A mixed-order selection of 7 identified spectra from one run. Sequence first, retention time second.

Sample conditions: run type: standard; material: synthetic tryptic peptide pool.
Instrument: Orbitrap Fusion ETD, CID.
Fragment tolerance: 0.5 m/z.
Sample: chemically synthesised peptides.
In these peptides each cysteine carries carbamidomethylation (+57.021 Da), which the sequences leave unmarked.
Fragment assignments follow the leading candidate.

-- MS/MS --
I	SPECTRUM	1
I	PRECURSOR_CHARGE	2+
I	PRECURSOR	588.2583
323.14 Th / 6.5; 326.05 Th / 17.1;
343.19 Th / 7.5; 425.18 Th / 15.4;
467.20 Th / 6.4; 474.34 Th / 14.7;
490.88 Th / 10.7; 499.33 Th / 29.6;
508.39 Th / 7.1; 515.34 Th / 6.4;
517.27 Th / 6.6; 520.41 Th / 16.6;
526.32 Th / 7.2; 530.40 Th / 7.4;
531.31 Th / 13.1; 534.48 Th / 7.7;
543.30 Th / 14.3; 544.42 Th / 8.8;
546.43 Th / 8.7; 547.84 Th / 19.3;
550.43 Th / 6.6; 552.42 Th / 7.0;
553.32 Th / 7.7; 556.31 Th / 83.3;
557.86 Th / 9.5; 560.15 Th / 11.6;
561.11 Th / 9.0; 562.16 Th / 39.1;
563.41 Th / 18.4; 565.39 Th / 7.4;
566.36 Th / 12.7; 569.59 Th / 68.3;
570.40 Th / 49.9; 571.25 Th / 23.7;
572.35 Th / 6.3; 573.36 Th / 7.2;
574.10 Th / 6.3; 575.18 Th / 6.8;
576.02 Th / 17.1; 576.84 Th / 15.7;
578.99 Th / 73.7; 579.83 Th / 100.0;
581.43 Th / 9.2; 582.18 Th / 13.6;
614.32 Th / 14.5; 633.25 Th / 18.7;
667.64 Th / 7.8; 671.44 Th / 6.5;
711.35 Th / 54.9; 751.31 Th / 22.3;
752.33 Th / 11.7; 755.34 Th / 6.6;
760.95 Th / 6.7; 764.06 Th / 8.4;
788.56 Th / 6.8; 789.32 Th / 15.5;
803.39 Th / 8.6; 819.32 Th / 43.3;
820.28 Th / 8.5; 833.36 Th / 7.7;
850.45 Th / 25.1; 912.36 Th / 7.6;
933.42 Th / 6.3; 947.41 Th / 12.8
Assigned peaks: {"326.05": "y2", "425.18": "y3", "562.16": "y4", "633.25": "y5", "819.32": "y6", "947.41": "y7", "474.34": "y7 2+", "531.31": "y8 2+", "543.30": "b4", "614.32": "b5", "751.31": "b6", "850.45": "b7", "526.32": "b4-NH3", "833.36": "b7-NH3", "515.34": "a4", "578.99": "precursor-H2O 2+", "752.33": "b6 M+1", "820.28": "y6 M+1"}
Interpretation: NNKWAHVM[+15.9949]C
Estimated confidence: 0.99
Elution time: 16.7 minutes

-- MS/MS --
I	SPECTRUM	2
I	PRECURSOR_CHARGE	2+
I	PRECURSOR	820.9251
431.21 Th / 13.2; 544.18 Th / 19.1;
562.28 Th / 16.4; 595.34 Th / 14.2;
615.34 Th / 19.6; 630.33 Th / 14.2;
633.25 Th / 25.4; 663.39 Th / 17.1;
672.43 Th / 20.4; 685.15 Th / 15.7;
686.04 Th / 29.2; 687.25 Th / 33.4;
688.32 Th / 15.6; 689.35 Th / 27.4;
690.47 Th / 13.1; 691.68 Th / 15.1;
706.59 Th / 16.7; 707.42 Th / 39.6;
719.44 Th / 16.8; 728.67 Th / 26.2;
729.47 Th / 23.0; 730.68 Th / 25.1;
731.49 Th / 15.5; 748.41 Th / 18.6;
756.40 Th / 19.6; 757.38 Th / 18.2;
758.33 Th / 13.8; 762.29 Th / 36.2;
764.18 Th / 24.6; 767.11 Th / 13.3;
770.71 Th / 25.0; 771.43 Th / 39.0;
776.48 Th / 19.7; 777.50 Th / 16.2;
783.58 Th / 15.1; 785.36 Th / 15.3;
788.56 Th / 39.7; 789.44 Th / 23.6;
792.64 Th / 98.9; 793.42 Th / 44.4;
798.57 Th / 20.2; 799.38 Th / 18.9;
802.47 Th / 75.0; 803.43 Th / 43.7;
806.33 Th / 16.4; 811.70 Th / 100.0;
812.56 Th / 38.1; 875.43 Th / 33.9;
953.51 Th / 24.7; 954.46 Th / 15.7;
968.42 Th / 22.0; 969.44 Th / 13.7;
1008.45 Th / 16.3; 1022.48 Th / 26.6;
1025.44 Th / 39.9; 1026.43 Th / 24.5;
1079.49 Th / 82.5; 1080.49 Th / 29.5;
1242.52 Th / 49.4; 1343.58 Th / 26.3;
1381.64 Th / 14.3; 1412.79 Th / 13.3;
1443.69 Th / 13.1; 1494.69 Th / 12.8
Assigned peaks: {"633.25": "y5", "762.29": "y6", "875.43": "y7", "1022.48": "y8", "1079.49": "y9", "1242.52": "y10", "1343.58": "y11", "672.43": "y11 2+", "562.28": "b5", "1008.45": "b9", "1381.64": "b12", "1494.69": "b13", "544.18": "b5-H2O", "748.41": "b7-H2O", "811.70": "precursor-H2O 2+", "1080.49": "y9 M+1"}
Interpretation: LALTYGFLEEEDLK
Estimated confidence: 0.99
Elution time: 47.6 minutes

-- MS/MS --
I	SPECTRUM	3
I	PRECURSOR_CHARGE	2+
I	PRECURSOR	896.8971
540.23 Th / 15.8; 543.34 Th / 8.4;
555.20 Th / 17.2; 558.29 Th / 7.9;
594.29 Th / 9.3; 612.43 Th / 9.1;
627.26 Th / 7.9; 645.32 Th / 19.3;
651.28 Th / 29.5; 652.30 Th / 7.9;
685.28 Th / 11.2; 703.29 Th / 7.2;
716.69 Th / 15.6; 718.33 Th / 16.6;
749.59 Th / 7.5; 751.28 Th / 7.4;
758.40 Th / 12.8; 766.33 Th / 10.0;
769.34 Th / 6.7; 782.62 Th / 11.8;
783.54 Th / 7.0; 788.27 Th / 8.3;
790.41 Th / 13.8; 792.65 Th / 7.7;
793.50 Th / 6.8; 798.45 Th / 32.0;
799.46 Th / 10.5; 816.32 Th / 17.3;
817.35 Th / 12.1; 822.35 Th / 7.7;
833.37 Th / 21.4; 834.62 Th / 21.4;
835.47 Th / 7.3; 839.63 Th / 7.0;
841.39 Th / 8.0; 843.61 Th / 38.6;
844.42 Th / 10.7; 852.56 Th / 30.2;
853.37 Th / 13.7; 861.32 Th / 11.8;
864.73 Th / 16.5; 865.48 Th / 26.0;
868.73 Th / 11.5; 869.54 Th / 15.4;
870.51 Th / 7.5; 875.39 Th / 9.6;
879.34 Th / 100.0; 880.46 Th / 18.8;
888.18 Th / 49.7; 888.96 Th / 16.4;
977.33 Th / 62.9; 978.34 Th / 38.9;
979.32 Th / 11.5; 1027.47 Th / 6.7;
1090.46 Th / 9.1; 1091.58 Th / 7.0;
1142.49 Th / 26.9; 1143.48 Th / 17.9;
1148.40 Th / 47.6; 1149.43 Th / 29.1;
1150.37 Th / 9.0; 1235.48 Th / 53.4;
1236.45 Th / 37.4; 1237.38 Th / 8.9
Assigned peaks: {"651.28": "y6", "766.33": "y7", "1148.40": "y10", "1235.48": "y11", "718.33": "y13 2+", "839.63": "y15 2+", "558.29": "b5", "645.32": "b6", "1027.47": "b9", "1142.49": "b10", "852.56": "b15 2+", "540.23": "b5-H2O", "627.26": "b6-H2O", "888.18": "precursor-H2O 2+", "652.30": "y6 M+1", "1143.48": "b10 M+1", "1149.43": "y10 M+1", "1236.45": "y11 M+1"}
Interpretation: DLESLSPREDPEM[+15.9949]STA
Estimated confidence: 0.99
Elution time: 30.4 minutes

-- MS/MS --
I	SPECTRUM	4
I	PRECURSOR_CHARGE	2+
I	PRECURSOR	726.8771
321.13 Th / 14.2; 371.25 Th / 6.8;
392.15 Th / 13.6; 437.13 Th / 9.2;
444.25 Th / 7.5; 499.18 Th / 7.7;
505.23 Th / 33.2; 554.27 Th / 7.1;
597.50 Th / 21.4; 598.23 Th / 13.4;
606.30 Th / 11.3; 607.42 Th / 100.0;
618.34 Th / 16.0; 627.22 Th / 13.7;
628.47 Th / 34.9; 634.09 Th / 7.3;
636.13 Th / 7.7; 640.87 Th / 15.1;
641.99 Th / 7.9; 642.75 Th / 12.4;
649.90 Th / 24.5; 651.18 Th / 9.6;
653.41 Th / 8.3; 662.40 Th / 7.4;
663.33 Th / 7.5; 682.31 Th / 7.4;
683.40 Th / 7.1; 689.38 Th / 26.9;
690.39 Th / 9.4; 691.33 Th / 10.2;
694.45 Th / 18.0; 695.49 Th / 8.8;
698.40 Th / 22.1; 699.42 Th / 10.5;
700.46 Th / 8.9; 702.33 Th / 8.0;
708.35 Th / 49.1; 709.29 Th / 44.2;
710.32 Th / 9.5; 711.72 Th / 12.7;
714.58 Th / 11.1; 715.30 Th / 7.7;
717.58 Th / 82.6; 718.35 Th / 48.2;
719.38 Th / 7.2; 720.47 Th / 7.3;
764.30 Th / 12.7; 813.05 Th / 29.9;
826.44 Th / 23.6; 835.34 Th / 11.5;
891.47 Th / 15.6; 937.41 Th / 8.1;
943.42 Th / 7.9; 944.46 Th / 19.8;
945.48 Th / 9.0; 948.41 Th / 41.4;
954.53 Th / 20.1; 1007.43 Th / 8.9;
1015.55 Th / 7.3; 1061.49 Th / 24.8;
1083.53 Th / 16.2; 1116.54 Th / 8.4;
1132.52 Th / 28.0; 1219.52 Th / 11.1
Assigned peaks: {"321.13": "y3", "392.15": "y4", "505.23": "y5", "618.34": "y6", "689.38": "y7", "826.44": "y8", "954.53": "y9", "1083.53": "y10", "606.30": "y11 2+", "649.90": "y12 2+", "698.40": "y13 2+", "499.18": "b5", "627.22": "b6", "764.30": "b7", "835.34": "b8", "948.41": "b9", "1061.49": "b10", "1132.52": "b11", "1219.52": "b12", "717.58": "precursor-H2O 2+", "690.39": "y7 M+1"}
Interpretation: GPSQEQHAILASSK
Estimated confidence: 0.99
Elution time: 28.6 minutes

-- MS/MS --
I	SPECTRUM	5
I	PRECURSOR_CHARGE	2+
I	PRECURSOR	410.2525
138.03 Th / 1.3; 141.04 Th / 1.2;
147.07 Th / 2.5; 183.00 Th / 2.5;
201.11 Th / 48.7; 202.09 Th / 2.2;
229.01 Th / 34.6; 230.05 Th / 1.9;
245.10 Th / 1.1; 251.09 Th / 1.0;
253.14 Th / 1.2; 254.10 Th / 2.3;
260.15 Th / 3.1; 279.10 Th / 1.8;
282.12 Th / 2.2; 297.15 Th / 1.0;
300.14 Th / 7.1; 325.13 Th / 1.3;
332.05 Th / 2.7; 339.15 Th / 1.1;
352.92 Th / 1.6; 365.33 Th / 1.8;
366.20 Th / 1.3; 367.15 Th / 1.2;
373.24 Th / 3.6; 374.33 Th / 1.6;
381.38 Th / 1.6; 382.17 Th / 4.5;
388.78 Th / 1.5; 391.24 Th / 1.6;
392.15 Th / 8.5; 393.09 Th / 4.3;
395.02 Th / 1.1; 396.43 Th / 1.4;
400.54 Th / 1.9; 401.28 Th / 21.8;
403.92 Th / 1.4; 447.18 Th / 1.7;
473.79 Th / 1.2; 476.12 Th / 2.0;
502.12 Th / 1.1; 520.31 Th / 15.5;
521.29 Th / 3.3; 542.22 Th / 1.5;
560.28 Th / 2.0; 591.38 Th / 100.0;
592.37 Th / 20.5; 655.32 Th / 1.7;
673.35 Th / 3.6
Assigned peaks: {"147.07": "y1", "260.15": "y2", "373.24": "y3", "520.31": "y4", "591.38": "y5", "229.01": "b2", "300.14": "b3", "673.35": "b6", "282.12": "b3-H2O", "201.11": "a2", "401.28": "precursor-H2O 2+", "521.29": "y4 M+1", "592.37": "y5 M+1"}
Interpretation: DLAFLLK
Estimated confidence: 0.99
Elution time: 47.1 minutes

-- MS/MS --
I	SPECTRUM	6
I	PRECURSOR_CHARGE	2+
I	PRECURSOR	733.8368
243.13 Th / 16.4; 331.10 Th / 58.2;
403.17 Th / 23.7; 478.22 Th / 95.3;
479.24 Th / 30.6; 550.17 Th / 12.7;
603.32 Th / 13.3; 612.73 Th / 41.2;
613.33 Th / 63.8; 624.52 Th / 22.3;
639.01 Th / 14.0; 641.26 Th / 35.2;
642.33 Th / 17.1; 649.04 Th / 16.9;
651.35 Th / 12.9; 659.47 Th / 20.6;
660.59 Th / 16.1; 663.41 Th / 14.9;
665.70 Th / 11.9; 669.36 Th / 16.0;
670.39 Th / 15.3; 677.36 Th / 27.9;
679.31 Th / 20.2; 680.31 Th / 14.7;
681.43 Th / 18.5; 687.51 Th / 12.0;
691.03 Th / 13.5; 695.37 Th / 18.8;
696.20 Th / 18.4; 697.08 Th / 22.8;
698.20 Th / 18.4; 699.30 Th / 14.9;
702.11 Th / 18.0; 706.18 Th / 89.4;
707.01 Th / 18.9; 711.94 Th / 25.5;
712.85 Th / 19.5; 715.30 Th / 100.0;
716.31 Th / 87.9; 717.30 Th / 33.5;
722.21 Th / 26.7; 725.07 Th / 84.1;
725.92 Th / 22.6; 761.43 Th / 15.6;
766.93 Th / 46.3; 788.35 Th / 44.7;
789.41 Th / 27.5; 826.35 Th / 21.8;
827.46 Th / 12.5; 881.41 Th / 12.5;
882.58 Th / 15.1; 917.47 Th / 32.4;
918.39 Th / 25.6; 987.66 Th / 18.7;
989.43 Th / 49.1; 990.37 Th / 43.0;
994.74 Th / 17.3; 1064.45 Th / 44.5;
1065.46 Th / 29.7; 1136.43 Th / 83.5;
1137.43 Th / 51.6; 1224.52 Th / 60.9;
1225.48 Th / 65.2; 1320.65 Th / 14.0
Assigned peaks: {"331.10": "y3", "478.22": "y4", "641.26": "y5", "788.35": "y6", "917.47": "y7", "1064.45": "y8", "1224.52": "y9", "612.73": "y9 2+", "677.36": "y10 2+", "243.13": "b2", "403.17": "b3", "550.17": "b4", "679.31": "b5", "826.35": "b6", "989.43": "b7", "1136.43": "b8", "1320.65": "b10", "725.07": "precursor-H2O 2+", "479.24": "y4 M+1", "642.33": "y5 M+1", "789.41": "y6 M+1", "827.46": "b6 M+1", "1065.46": "y8 M+1", "1137.43": "b8 M+1"}
Interpretation: LECFEFYFPSK
Estimated confidence: 0.99
Elution time: 46.3 minutes

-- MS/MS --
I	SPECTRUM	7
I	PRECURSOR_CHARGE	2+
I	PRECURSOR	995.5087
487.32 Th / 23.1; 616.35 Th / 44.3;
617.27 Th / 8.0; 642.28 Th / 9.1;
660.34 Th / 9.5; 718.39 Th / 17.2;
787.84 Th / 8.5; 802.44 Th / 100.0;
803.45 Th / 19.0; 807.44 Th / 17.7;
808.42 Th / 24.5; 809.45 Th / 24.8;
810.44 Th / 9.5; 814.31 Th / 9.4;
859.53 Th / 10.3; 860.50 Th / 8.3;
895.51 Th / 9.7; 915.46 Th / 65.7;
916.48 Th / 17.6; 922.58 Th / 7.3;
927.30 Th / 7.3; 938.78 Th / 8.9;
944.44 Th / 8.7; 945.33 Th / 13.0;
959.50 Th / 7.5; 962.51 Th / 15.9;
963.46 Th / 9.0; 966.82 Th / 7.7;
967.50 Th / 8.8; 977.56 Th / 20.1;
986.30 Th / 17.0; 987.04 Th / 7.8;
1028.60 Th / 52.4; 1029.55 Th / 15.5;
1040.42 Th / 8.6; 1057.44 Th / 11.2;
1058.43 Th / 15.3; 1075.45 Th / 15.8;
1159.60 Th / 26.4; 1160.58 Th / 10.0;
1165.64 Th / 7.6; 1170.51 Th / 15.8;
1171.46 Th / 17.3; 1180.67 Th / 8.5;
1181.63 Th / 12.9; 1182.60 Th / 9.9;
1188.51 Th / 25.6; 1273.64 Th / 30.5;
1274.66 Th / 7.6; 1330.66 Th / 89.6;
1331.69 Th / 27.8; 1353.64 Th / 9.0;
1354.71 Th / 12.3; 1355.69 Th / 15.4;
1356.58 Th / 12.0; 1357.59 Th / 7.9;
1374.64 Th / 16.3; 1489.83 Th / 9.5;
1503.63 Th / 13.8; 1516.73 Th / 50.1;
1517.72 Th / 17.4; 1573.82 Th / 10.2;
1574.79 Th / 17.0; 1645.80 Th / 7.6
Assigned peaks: {"487.32": "y5", "616.35": "y6", "802.44": "y7", "915.46": "y8", "1028.60": "y9", "1159.60": "y10", "1273.64": "y11", "1330.66": "y12", "1516.73": "y13", "1645.80": "y14", "895.51": "y16 2+", "660.34": "b6", "962.51": "b9", "1075.45": "b10", "1188.51": "b11", "1374.64": "b12", "1503.63": "b13", "642.28": "b6-H2O", "814.31": "b8-NH3", "944.44": "b9-H2O", "945.33": "b9-NH3", "1057.44": "b10-H2O", "1058.43": "b10-NH3", "1170.51": "b11-H2O", "1171.46": "b11-NH3", "617.27": "y6 M+1", "803.45": "y7 M+1", "916.48": "y8 M+1", "963.46": "b9 M+1", "1029.55": "y9 M+1", "1160.58": "y10 M+1", "1274.66": "y11 M+1", "1331.69": "y12 M+1", "1517.72": "y13 M+1"}
Interpretation: LSGSEWGNMLLWEGGLIK
Estimated confidence: 0.99
Elution time: 56.6 minutes